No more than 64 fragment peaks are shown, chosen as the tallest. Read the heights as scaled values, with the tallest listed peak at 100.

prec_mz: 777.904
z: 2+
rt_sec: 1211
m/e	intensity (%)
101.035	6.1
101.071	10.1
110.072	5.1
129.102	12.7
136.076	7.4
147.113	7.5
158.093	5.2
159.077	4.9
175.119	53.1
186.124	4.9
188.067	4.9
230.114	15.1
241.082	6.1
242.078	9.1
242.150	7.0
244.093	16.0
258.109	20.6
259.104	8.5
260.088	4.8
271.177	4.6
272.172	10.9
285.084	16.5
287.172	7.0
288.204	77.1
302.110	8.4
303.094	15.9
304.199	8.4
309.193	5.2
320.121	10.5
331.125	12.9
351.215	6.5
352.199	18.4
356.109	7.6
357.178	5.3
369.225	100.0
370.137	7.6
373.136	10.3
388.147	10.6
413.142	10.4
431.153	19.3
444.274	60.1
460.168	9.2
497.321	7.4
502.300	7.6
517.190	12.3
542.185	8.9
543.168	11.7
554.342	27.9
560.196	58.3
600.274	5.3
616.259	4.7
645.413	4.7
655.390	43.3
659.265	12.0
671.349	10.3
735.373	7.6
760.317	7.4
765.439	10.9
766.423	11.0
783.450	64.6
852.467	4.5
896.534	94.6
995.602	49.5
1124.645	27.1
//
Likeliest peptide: [Carbamyl]-GSDQEVIQTGKPPR, probability 99%
PTMs: carbamylation on the N-terminus
Calculated mass: 1553.7798 Da
Share of listed intensity explained: 72%
Bond coverage: 13 of 13
Protein match: Phosphoinositide 3-kinase regulatory subunit 4 (PIK3R4, Q99570)
Position in protein: 878-891
Measured neutral mass: 1553.793 Da
Explained peaks: 101.035 -> b1; 101.071 -> imm Q; 158.093 -> y1-NH3; 159.077 -> TG internal; 175.119 -> y1; 186.124 -> GK internal; 188.067 -> b2; 230.114 -> QT internal; 242.150 -> IQ internal; 244.093 -> DQ internal; 258.109 -> QE internal; 272.172 -> y2; 285.084 -> b3-H2O; 287.172 -> TGK internal; 303.094 -> b3; 331.125 -> SDQ internal; 351.215 -> y3-H2O; 352.199 -> y3-NH3; 357.178 -> QEV internal; 369.225 -> y3; 373.136 -> DQE internal; 413.142 -> b4-H2O; 431.153 -> b4; 460.168 -> SDQE internal; 497.321 -> y4; 542.185 -> b5-H2O; 543.168 -> b5-NH3; 554.342 -> y5; 560.196 -> b5; 655.390 -> y6; 659.265 -> b6; 765.439 -> y7-H2O; 766.423 -> y7-NH3; 783.450 -> y7; 896.534 -> y8; 995.602 -> y9; 1124.645 -> y10

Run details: The specimen is from Homo sapiens. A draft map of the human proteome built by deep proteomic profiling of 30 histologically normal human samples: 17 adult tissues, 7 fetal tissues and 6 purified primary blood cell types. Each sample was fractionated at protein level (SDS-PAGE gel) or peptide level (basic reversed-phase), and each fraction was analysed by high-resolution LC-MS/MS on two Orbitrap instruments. Conditions of this sample: clinical group: histologically normal; time: adult; material: CD4+ T cells; extract: basic reversed-phase peptide fractionation; method: basic reversed-phase fractionation, LTQ Orbitrap Velos; fraction: 09. For digestion, trypsin was used. The fragments were produced by HCD.